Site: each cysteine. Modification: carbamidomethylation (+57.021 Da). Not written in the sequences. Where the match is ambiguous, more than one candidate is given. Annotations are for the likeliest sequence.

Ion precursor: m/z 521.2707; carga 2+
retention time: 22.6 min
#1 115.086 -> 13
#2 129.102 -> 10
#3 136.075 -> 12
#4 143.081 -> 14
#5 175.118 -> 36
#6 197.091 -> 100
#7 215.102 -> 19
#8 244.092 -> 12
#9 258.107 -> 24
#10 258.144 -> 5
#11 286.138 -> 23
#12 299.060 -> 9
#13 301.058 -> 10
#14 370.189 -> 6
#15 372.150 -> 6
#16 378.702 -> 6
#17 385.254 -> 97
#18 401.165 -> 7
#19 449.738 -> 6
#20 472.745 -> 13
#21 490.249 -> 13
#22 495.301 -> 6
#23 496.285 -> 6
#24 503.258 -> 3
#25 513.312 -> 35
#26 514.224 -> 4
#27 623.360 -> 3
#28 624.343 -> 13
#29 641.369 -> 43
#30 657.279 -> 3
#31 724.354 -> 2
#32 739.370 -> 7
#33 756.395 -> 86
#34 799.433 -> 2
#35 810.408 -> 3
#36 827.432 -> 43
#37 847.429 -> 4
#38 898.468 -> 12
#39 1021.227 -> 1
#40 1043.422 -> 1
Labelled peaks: 175.12 is y_1 +R; 385.25 is y_3 +PI; 513.31 is y_4 +Q; 641.37 is y_5 +Q; 756.40 is y_6 +D; 378.70 is y_6^2+; 827.43 is y_7 +A; 898.47 is y_8 +A; 449.74 is y_8^2+; 215.10 is b_2 +[+42.0106]-TA; 286.14 is b_3 +A; 401.17 is b_4 +D; 657.28 is b_6 +QQ; 495.30 is y_4-18; 496.29 is y_4-17; 624.34 is y_5-17; 739.37 is y_6-17; 370.19 is y_6-17^2+; 810.41 is y_7-17; 197.09 is b_2-18; 258.14 is a_3; 115.09 is internal AA-28; 143.08 is internal AA; 244.09 is internal DQ; 258.11 is internal AAD; 372.15 is internal DQQ
Best match: [+42.0106]-TAADQQPIR
Reliability: very high, 99%
Molecular formula: C43H72N14O16
Matched intensity: 88%
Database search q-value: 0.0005
Order taken from the database: P7-I8

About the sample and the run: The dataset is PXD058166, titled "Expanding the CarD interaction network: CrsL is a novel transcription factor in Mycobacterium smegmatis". organism=Mycolicibacterium smegmatis. Recorded for this sample: material: cells; genotype: CarD-FLAG; treatment: anhydrotetracycline induction; dose: 1 ng/mL anhydrotetracycline; time: stationary phase (24 h); medium: Middlebrook 7H9 with 0.2% glycerol and 0.05% Tween 80; extract: anti-FLAG immunoprecipitation eluate. Cleaved with trypsin. Setup: Orbitrap Fusion Lumos, HCD.